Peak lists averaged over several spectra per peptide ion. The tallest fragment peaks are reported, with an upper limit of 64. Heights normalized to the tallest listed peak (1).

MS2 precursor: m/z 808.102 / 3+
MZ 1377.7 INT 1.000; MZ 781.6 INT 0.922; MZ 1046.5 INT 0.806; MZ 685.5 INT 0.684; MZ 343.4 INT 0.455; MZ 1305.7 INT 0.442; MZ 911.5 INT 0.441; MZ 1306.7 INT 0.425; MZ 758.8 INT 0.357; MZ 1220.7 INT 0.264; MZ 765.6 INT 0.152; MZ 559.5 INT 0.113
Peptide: (tmt)-IIIDTYGGWGAHGGGAFSGK(tmt) (0.60)
Peak identities: 1046.5 (y9), 343.4 (b1), 1305.7 (b10), 1306.7 (b10 13C), 1220.7 (a9), 559.5 (y10^2)

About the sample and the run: Sample from Zea mays. MS2 fragmentation method: CID. MS2 resolution: low (0.5 m/z tolerance).